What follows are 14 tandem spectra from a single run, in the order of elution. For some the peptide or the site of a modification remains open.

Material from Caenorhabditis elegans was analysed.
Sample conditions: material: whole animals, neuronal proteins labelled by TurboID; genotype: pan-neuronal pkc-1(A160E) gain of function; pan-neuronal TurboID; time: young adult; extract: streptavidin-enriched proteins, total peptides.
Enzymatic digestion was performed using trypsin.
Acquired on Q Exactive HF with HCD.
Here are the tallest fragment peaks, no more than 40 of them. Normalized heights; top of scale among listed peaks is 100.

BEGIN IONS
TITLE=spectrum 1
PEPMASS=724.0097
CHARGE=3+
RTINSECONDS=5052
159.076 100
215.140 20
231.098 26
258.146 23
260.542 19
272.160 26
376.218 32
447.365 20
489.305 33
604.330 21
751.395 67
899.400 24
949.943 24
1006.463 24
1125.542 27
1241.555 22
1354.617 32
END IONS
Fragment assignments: y3 +TQK (376.218) | y4 +L (489.305) | y5 +D (604.330) | y6 +F (751.395) | y10 (1125.542) | y12 +NN[Deamidated] (1354.617) | y16^2+ (899.400) | y17^2+ +T (949.943) | y18^2+ +L (1006.463) | b2 +SA (159.076) | b3 +L (272.160) | y2-NH3 (258.146) | int. LT (215.140) | int. TE (231.098)
Peptide candidates:
- SALTEEGKNN[Deamidated]GSTEFDLTQK, probability 80%
- SALTEEGKN[Deamidated]NGSTEFDLTQK, probability 10%
The fragments leave the site open.
Precursor neutral mass: 2169.007 Da

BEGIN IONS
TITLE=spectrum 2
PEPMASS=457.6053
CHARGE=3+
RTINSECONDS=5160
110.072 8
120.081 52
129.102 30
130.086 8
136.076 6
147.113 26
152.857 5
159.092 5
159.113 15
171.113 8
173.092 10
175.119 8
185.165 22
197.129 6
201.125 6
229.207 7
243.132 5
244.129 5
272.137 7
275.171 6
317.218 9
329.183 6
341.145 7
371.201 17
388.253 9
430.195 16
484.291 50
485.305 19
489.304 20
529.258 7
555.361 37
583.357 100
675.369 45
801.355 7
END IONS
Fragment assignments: y1 +K (147.113) | y3 +AV (317.218) | y3^2+ (159.113) | y4 +A (388.253) | y5 +T (489.304) | y7 +GE (675.369) | b2 +DR (272.137) | b3 +V (371.201) | b4 +L (484.291) | b5 +V (583.357) | y1-H2O (129.102) | y1-NH3 (130.086) | y7-H2O^2+ (329.183) | a5 (555.361) | int. LG (171.113) | int. TA (173.092) | int. TAA (244.129)
Peptide candidates:
- DRVLVLGETAAVK, probability 99%
Calculated mass: 1369.7929 Da
Share of listed intensity explained: 68%
Precursor neutral mass: 1369.794 Da

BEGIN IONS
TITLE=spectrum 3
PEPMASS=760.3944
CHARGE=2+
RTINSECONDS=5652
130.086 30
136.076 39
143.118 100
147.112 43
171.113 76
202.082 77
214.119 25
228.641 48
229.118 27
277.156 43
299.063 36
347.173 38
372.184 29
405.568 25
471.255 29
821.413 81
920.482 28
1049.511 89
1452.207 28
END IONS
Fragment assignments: y1 +K (147.112) | y7 (821.413) | y8 +V (920.482) | b2 +VA (171.113) | b4 +SN (372.184) | b5 +V (471.255) | y1-NH3 (130.086) | y2-H2O (347.173) | a2 (143.118) | int. SN (202.082) | int. NV (214.119) | int. VE (229.118)
Peptide candidates:
- VASNVEVGTQLGW[Dioxidation]K, probability 35%
Precursor neutral mass: 1518.774 Da

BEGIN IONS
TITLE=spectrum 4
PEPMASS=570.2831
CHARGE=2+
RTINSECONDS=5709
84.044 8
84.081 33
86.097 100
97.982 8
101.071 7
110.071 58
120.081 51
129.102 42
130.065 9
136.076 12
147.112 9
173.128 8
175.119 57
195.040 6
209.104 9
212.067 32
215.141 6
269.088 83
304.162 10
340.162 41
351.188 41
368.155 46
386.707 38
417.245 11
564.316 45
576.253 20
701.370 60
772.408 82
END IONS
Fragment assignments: y1 +R (175.119) | y2 +E (304.162) | y3 +L (417.245) | y4 +F (564.316) | y5 +H (701.370) | y5^2+ (351.188) | y6 +A (772.408) | y6^2+ (386.707) | b2 +N[Ammonia-loss]N (212.067) | b3 +G (269.088) | b4 +V (368.155) | b6 +AH (576.253) | b2-NH3 (195.040) | a4 (340.162) | int. AH (209.104) | immonium E-H2O (84.044) | immonium L/I (86.097) | immonium H (110.071) | immonium F (120.081)
Peptide candidates:
- N[Ammonia-loss]NGVAHFLER, probability 35%
- NN[Ammonia-loss]GVAHFLER, probability 35%
The fragments leave the site open.
Precursor neutral mass: 1138.552 Da

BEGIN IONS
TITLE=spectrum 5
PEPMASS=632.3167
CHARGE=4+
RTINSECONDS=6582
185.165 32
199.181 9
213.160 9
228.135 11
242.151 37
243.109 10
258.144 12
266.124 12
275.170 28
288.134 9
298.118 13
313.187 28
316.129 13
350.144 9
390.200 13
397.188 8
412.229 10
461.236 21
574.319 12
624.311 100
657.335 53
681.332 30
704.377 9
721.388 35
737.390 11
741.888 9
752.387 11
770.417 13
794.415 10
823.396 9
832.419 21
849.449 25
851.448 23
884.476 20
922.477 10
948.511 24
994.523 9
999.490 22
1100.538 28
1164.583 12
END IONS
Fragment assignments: y2 +QK (275.170) | y3 +H (412.229) | y5 +PD (624.311) | y6 +I (737.390) | y7 +F (884.476) | y8 +D (999.490) | y9 +T (1100.538) | b2 +VL (213.160) | b6 (704.377) | b7 +F (851.448) | b8 +A (922.477) | b11 +AGN (1164.583) | y2-NH3 (258.144) | a2 (185.165) | int. AGN (243.109) | int. AH[Carbamidomethyl] (266.124) | int. PDH (350.144)
Peptide candidates:
- VLAH[Carbamidomethyl]PEFAAGNVYTDFIPDHQK, probability 50%
- VLAHPE[Carbamidomethyl]FAAGNVYTDFIPDHQK, probability 15%
- [Carbamidomethyl]-VLAHPEFAAGNVYTDFIPDHQK, probability 10%
The fragments leave the site open.
Precursor neutral mass: 2525.238 Da

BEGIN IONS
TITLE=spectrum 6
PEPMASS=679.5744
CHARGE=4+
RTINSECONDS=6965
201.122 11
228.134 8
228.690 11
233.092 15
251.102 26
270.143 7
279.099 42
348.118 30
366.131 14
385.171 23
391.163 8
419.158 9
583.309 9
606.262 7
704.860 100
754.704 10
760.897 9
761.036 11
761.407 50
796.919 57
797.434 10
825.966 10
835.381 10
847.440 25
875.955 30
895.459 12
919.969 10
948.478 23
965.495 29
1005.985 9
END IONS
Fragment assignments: y7 (965.495) | y9^2+ +TV (583.309) | y11^2+ +GW (704.860) | y12^2+ +L (761.407) | y13^2+ +A (796.919) | y14^2+ +T (847.440) | y15^2+ +G (875.955) | b2 +YD (279.099) | b3 +S (366.131) | y7-NH3 (948.478) | b3-H2O (348.118) | b4-H2O (419.158) | a2 (251.102) | int. TV (201.122) | int. PAT (270.143) | int. PATD (385.171)
Peptide candidates:
- YDSAPATDGSGTALGWTVAWK[Methyl]NNYR, probability 35%
Precursor neutral mass: 2714.268 Da

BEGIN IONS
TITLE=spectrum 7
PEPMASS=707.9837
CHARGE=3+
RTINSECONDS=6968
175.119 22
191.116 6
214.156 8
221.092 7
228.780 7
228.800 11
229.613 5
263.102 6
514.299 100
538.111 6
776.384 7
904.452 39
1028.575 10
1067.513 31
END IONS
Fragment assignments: y1 +R (175.119) | y4 +PLE (514.299) | y8 (904.452) | y9 +Y (1067.513) | a2 (191.116) | int. YG (221.092) | int. FD (263.102)
Peptide candidates:
- FAC[Carbamidomethyl]C[Carbamidomethyl]TAGSTVYGAFDPLER, probability 90%
Calculated mass: 2120.9296 Da
Share of listed intensity explained: 79%
Precursor neutral mass: 2120.929 Da

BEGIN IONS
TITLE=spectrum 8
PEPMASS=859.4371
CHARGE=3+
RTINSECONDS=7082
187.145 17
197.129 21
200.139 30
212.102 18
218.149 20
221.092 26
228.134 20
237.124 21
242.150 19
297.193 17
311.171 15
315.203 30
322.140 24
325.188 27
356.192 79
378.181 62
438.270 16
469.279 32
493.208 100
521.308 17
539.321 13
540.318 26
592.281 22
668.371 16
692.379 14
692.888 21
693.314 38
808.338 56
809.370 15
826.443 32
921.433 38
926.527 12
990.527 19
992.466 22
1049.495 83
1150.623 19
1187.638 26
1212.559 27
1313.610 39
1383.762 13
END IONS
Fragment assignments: y2 +AK (218.149) | y3 +C[Carbamidomethyl] (378.181) | y4 +N[Deamidated] (493.208) | y5 +V (592.281) | y6 +T (693.314) | y7 +D (808.338) | y8 +I (921.433) | y9 +A (992.466) | y10 +G (1049.495) | y11 +Y (1212.559) | y12 +T (1313.610) | b2 +NL (228.134) | b3 +Q (356.192) | b4 +I (469.279) | b5 +A (540.318) | b6 +Q (668.371) | b8 +GT (826.443) | b12 (1150.623) | a2 (200.139) | int. PGG (212.102) | int. YG (221.092) | int. LQ (242.150) | int. TYG (322.140) | int. PGGL (325.188) | int. PGGLI (438.270) | int. PGGLIT (539.321)
Peptide candidates:
- NLQIAQGTPGGLITYGAIDTVN[Deamidated]C[Carbamidomethyl]AK, probability 99%
Calculated mass: 2575.2952 Da
Share of listed intensity explained: 78%
Precursor neutral mass: 2575.289 Da

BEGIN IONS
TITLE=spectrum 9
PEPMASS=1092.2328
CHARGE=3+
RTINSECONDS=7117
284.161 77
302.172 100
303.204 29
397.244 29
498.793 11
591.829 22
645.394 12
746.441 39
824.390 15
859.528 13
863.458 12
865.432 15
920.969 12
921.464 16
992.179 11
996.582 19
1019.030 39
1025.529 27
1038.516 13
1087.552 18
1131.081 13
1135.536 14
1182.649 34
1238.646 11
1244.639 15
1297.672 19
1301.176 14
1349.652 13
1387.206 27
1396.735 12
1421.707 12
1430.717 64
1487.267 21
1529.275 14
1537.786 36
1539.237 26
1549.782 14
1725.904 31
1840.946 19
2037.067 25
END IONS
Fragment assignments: y3 +VGK (303.204) | y6 +TQI (645.394) | y7 +T (746.441) | y8 +I (859.528) | y9 +H (996.582) | y9^2+ (498.793) | y11 +GE (1182.649) | y11^2+ (591.829) | y12 +D (1297.672) | y13 +V (1396.735) | y16 +SIE (1725.904) | y16^2+ (863.458) | y17 +N[Deamidated] (1840.946) | y17^2+ (920.969) | y19 +PV (2037.067) | y19^2+ (1019.030) | y20^2+ +H (1087.552) | y21^2+ +S (1131.081) | y23^2+ +NL (1244.639) | y24^2+ +L (1301.176) | y26^2+ +GD (1387.206) | y27^2+ +S (1430.717) | y28^2+ +I (1487.267) | y29^2+ +T (1537.786) | y29^3+ (1025.529) | b3 +TVT (302.172) | b12 (1238.646) | b15 +PVN[Deamidated] (1549.782) | y29-NH3^2+ (1529.275) | b3-H2O (284.161) | b4-H2O (397.244) | b20-NH3^2+ (1038.516) | b27-NH3^2+ (1421.707) | y17^2+ iso1 (921.464)
Peptide candidates:
- TVTISGDLNLSHPVN[Deamidated]SIEVDGEHITTQIVGK, probability 99%
Calculated mass: 3273.6729 Da
Share of listed intensity explained: 90%
Precursor neutral mass: 3273.677 Da

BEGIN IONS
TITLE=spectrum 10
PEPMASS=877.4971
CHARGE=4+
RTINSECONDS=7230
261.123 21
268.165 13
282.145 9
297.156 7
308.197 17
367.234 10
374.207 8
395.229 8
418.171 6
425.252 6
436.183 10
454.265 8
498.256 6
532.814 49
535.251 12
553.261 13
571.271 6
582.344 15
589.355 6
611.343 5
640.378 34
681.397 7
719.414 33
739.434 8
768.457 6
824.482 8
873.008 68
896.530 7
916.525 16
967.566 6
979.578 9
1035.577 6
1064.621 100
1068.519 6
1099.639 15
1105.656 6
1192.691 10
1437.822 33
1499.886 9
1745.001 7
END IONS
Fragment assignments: y6 (640.378) | y9 +GAK (896.530) | y10 +A (967.566) | y11 +P (1064.621) | y11^2+ (532.814) | y12^2+ +I (589.355) | y14 +PY (1437.822) | y14^2+ (719.414) | y16^2+ +PI (824.482) | y17 +P (1745.001) | y17^2+ (873.008) | y17^3+ (582.344) | y18^2+ +S (916.525) | y22^2+ (1099.639) | y29^3+ (979.578) | b6 (571.271) | b11 (1068.519) | b21^2+ (1035.577) | b6-H2O (553.261) | int. PY (261.123) | int. PAV (268.165) | int. SPP (282.145) | int. PAGA (297.156) | int. PPI (308.197) | int. PAVV (367.234) | int. IPY (374.207) | int. SPPI (395.229) | int. PAGAK (425.252) | int. DLKP (454.265) | int. PLATD (498.256) | int. PLATDL (611.343) | int. PPIPYI (681.397)
Peptide candidates:
- VN[Deamidated]GPTTPLATDLKPAVVSPPIPYIPAGAKPPTGLR, probability 80%
Precursor neutral mass: 3505.959 Da

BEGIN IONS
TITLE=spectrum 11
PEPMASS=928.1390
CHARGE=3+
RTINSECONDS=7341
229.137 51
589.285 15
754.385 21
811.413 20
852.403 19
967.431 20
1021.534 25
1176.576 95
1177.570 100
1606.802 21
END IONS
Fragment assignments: y7 (852.403) | y10 +PLN (1176.576) | b7 (811.413) | b9 +PI (1021.534) | b13^2+ (754.385) | b14 +V (1606.802) | y10 iso1 (1177.570)
Peptide candidates:
- VSYGH[Carbamidomethyl]PLPITQEQVPLNGWAFESR, probability 20%
- [Carbamidomethyl]-VSYGHPLPITQEQVPLNGWAFESR, probability 15%
The fragments leave the site open.
Precursor neutral mass: 2781.395 Da

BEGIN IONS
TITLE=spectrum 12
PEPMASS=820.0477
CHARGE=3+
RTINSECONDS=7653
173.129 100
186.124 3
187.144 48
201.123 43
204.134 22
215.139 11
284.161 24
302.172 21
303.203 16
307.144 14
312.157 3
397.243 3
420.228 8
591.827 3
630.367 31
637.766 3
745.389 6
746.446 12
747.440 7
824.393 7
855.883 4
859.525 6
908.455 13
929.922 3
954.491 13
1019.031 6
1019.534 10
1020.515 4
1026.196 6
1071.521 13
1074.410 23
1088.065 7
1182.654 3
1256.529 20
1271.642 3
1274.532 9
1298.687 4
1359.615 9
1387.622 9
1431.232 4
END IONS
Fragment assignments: y2 +C[Carbamidomethyl]K (307.144) | y3 +I (420.228) | y5 +PL (630.367) | y6 +D (745.389) | y7 +Y (908.455) | y8 +Y (1071.521) | y10 +SI (1271.642) | b10 (1074.410) | b12 +IS (1274.532) | b12^2+ (637.766) | b13 +I (1387.622) | y17-H2O^2+ (1019.534) | b12-H2O (1256.529) | a13 (1359.615)
Peptide candidates:
- C[Pyro-carbamidomethyl]DSGIREGSEISIYYDPLIC[Carbamidomethyl]K, probability 35%
Precursor neutral mass: 2457.121 Da

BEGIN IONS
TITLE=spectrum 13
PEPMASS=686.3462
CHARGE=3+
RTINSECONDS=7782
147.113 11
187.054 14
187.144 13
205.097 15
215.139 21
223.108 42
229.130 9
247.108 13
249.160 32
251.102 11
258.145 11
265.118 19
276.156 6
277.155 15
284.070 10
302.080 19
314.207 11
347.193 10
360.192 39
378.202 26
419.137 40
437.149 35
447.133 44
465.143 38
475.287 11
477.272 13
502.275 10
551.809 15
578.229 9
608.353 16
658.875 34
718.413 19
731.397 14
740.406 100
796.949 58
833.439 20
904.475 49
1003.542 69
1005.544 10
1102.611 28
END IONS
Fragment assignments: y1 +K (147.113) | y2 +E (276.156) | y3 +A (347.193) | y4 +K (475.287) | y6 +KD (718.413) | y7 +D (833.439) | y8 +A (904.475) | y9 +V (1003.542) | y9^2+ (502.275) | y10 +V (1102.611) | y10^2+ (551.809) | y11^2+ +L (608.353) | y12^2+ +T (658.875) | y13^2+ +Y (740.406) | y14^2+ +L (796.949) | b3 +C[Pyro-carbamidomethyl]AS (302.080) | b4 +Y (465.143) | b5 +L (578.229) | y2-H2O (258.145) | y13-H2O^2+ (731.397) | b3-H2O (284.070) | b4-H2O (447.133) | a2 (187.054) | a4 (437.149) | int. TL-CO (187.144) | int. TL (215.139) | int. SY-CO (223.108) | int. YT-H2O (247.108) | int. YL-CO (249.160) | int. SY (251.102) | int. YT (265.118) | int. YL (277.155) | int. TLV (314.207) | int. LYT-H2O (360.192) | int. LYT (378.202) | int. YTLV (477.272)
Peptide candidates:
- C[Pyro-carbamidomethyl]ASYLYTLVVADKDKAEK, probability 70%
Precursor neutral mass: 2056.017 Da

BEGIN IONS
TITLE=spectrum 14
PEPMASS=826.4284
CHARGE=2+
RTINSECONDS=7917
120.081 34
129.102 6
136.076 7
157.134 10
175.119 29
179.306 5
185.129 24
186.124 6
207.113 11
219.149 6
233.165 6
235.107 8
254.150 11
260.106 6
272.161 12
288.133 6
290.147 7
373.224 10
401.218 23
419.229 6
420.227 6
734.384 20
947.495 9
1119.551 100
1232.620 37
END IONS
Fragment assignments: y1 +R (175.119) | y2 +D (290.147) | y6 (734.384) | y8 +NV (947.495) | y10 +GD (1119.551) | y11 +I (1232.620) | b2 +LA (185.129) | b3 +S (272.161) | b4 +F (419.229) | b3-H2O (254.150) | b4-H2O (401.218) | a2 (157.134) | int. SF-CO (207.113) | int. SF (235.107) | immonium F (120.081)
Peptide candidates:
- LASFIGDNVSMLIDR via the M+1 peak, probability 99%
Calculated mass: 1649.8447 Da
Share of listed intensity explained: 84%
Precursor neutral mass: 1650.842 Da (M+1 peak)